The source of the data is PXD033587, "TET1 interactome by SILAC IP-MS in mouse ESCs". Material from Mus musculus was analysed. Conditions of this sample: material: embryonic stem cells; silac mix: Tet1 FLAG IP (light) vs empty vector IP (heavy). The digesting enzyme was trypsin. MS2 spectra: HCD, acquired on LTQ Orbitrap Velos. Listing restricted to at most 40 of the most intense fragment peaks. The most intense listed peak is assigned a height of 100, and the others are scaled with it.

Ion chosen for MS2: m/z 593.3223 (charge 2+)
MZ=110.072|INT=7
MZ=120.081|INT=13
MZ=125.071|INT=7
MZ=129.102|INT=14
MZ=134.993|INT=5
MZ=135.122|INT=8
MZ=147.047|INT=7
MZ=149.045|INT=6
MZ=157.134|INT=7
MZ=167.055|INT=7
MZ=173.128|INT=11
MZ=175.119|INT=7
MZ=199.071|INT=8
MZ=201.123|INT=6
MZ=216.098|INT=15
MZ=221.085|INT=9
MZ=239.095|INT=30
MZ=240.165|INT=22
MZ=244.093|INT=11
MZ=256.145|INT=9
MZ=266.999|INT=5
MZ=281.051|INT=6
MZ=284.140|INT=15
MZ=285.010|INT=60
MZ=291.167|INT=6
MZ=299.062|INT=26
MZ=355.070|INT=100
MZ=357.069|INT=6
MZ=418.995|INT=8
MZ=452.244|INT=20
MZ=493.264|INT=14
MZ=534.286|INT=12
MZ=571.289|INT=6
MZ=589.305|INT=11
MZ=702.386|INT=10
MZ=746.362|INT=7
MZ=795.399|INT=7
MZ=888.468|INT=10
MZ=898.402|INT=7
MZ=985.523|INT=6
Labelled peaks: 240.165 y2 +SK[Label:13C(6)] | 452.244 y4 +PD | 589.305 y5 +H | 702.386 y6 +I | 888.468 y7 +W | 985.523 y8 +P | 493.264 y8++ | 201.123 b2 +LS | 135.122 y1-H2O | 571.289 y5-H2O | 173.128 a2 | 534.286 internal PWIH | 746.362 internal PWIHPD | 110.072 H immonium
Hits:
1. LSPWIHPDSK[Label:13C(6)] (99%)
PTMs: a heavy SILAC label on K10
Chemical formula: C49[13C]6H82N14O15
Monoisotopic mass: 1184.6285 Da
Error: +1.3 ppm
Cleavages seen: 6 of 9
Species: Mus musculus
Order not shown by the fragments: L1-S2, P7-D8, S9-K10